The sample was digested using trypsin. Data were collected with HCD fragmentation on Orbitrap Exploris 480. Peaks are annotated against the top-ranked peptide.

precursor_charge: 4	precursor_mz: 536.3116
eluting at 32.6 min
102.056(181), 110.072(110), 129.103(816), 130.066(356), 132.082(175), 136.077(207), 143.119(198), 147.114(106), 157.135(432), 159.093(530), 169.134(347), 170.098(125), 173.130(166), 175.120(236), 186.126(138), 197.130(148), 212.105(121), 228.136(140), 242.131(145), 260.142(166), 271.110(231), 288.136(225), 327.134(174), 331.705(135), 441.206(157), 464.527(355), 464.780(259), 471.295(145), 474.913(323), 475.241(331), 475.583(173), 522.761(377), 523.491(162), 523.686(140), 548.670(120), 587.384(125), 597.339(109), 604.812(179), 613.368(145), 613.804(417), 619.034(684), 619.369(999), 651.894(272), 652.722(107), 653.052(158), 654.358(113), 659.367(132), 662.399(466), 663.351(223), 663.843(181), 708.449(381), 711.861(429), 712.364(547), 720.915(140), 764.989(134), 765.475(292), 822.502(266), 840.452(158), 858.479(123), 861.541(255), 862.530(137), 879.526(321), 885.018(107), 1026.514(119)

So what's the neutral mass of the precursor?
2141.217 Da, obtained as 4 × (m/z − 1.00728).

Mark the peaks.
175.12: y1
662.40: y5
331.71: y5(2+)
861.54: y7
587.38: y10(2+)
651.89: y11(2+)
708.45: y12(2+)
764.99: y13(2+)
822.50: y14(2+)
548.67: y14(3+)
879.53: y15(2+)
619.03: y16(3+)
464.53: y16(4+)
652.72: y17(3+)
288.14: b2
260.14: a2
327.13: internal-PND
102.06: immonium E
136.08: immonium Y
159.09: immonium W
464.78: y16(4+) 13C
619.37: y16(3+) 13C
653.05: y17(3+) 13C

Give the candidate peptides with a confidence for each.
- WTPNDLLEALKAKPYVKR	very high